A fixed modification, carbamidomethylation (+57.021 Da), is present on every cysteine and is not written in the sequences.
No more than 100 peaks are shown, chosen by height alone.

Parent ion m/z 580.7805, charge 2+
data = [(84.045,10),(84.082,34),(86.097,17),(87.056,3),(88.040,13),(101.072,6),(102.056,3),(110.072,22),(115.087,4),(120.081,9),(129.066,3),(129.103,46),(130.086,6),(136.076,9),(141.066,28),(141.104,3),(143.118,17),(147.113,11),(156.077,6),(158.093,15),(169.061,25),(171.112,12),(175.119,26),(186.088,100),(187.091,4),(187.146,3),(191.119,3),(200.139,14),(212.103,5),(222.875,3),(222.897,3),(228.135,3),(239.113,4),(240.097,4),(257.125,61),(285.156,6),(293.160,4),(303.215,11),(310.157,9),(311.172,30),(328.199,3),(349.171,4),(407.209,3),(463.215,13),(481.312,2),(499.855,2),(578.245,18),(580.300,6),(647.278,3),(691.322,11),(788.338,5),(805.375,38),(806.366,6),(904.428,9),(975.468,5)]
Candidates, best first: {"ANAVNIDNSDK": "99%"}
Calculated mass: 1159.5469 Da
Precursor mass error: -0.4 ppm
Source protein: Adenylyl cyclase-associated protein (SMACR_01847, A0A8S9A8E0)
Order taken from the database: A1-N2, S9-D10
Matched peaks:
ion	m/z
y1 +K	147.113
y3 +SD	349.171
y4 +N	463.215
y5 +D	578.245
y6 +I	691.322
y7 +N	805.375
y8 +V	904.428
y9 +A	975.468
b2 +AN	186.088
b3 +A	257.125
y1-H2O	129.103
y1-NH3	130.086
y7-NH3	788.338
b2-NH3	169.061
b3-H2O	239.113
b3-NH3	240.097
a2	158.093
internal AV-CO	143.118
internal AV	171.112
internal NI-CO	200.139
internal NI	228.135
internal NAV	285.156
K-NH3 immonium	84.082
L/I immonium	86.097
N immonium	87.056
D immonium	88.040
b2 isotope	187.091

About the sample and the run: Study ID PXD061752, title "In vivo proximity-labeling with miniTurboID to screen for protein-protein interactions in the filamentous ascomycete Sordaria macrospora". This one is from Sordaria macrospora. Sample conditions: material: mycelium, biotin affinity-enriched proteins; medium: Biomalt maize medium. enzyme=trypsin. Spectra were acquired on Q Exactive HF. These are deconvoluted peaks, so an ion of higher charge, the precursor included, can appear at its 1+ m/z.